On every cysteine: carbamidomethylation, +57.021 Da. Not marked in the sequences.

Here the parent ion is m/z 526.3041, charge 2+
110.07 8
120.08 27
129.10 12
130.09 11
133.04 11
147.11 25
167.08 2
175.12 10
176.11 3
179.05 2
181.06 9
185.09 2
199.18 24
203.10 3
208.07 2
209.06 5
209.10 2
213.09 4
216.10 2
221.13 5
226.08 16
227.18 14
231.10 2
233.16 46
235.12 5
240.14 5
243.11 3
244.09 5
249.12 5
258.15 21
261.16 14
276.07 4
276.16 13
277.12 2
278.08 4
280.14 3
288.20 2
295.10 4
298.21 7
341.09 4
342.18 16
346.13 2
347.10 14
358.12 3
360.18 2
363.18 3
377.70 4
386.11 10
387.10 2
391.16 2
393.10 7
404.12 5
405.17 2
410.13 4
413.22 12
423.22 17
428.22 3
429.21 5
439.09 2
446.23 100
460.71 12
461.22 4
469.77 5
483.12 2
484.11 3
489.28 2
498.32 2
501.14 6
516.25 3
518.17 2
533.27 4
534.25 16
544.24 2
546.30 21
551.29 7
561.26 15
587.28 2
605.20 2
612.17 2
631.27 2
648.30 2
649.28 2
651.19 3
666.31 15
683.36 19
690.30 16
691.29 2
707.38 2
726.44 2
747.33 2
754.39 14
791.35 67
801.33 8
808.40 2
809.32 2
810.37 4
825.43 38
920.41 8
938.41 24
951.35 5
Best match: LIAAHGNSLR, probability 0.99
Mods: none
Molecular formula: C45H78N16O13
Calculated monoisotopic mass: 1050.5934 Da
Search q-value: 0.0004
Measured neutral mass: 1050.594 Da
Residues the ladder does not order: N7-S8
Assigned peaks: 175.12 (y1), 288.20 (y2), 489.28 (y4), 546.30 (y5), 683.36 (y6), 342.18 (y6^2), 754.39 (y7), 377.70 (y7^2), 825.43 (y8), 413.22 (y8^2), 469.77 (y9^2), 227.18 (b2), 298.21 (b3), 808.40 (y8-NH3), 199.18 (a2), 280.14 (int AAH), 110.07 (imm. H)

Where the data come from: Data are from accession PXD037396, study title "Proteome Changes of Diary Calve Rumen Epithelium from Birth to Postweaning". The sample derives from Bos taurus. Sample details: strain: Holstein; material: rumen epithelium. Protease used: trypsin. Fragmentation: HCD; instrument: Q Exactive HF.